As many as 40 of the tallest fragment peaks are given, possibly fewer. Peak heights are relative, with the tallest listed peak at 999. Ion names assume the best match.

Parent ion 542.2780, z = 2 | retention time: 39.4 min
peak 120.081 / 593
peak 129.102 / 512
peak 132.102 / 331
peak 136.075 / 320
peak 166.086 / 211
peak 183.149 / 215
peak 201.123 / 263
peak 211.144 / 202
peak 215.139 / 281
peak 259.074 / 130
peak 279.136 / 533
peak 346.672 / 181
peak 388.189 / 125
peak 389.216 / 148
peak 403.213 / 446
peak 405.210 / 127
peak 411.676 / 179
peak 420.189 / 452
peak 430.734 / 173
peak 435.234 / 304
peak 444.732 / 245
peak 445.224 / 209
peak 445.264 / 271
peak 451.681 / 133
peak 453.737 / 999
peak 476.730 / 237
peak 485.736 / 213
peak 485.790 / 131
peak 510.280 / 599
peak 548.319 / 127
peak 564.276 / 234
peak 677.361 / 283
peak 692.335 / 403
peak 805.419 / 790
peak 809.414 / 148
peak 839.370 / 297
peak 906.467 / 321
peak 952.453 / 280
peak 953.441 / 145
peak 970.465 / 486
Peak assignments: y1 +L = 132.102, y2 +M[+15.9949] = 279.136, y8 = 970.465, y8 2+ = 485.736, b2 +IP = 211.144, b4 +SH = 435.234, b5 +L = 548.319, b6 +E = 677.361, b7 +Q = 805.419, b7 2+ = 403.213, b8 +M[+15.9949] = 952.453, b8 2+ = 476.730, y2-CH4SO = 215.139, y7-CH4SO = 809.414, y8-CH4SO = 906.467, y8-NH3 = 953.441, y8-CH4SO 2+ = 453.737, a2 = 183.149, p-CH4SO 2+ = 510.280, int(PSHLE) = 564.276, int(PSHLEQ) = 692.335
Likeliest peptide: IPSHLEQM[+15.9949]L
Confidence in the match: 99%
Other contenders: none
Formula: C47H78N12O15S
Calculated mass: 1082.5430 Da
Precursor mass error: -1.5 ppm
Intensity explained: 62%
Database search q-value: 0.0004
Neutral mass: 1082.541 Da

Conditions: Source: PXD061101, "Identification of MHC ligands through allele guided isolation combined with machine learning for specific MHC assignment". Taxonomy: Homo sapiens. Recorded for this sample: strain: LP-1; material: cell line MHC class I immunopeptides; extract: sequential acetonitrile elution (mix). Peptides analyzed as is, no protease digest. The instrument was Q Exactive, and the fragmentation method was HCD.